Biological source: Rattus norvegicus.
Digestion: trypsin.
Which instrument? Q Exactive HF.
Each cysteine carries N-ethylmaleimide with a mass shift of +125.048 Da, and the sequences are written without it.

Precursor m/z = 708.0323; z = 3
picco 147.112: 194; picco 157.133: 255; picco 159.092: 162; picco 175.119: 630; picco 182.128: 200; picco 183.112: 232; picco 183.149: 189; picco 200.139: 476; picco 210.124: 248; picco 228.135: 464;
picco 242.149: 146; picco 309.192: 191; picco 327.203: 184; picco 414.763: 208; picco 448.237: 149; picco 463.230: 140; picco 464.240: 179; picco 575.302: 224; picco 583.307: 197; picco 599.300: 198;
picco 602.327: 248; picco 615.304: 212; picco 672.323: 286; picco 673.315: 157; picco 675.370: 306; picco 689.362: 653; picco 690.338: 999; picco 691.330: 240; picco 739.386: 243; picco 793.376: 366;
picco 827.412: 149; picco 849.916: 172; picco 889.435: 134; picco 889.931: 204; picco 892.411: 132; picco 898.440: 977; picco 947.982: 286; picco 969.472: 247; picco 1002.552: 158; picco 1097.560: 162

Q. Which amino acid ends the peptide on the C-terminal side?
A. Arginine (R).

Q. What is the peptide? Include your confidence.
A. {"QVVPLTEEEKTEHGVAAER": 0.99}

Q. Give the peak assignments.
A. 175.119 (y1), 200.139 (a2), 210.124 (b2-H2O), 228.135 (b2), 242.149 (internal VAA), 309.192 (b3-H2O), 327.203 (b3), 599.300 (y16 3+), 602.327 (y6), 739.386 (y7), 793.376 (y14 2+), 849.916 (y15 2+), 889.435 (y16-H2O 2+), 889.931 (y16-NH3 2+), 898.440 (y16 2+), 947.982 (y17 2+), 969.472 (y9), 1097.560 (y10)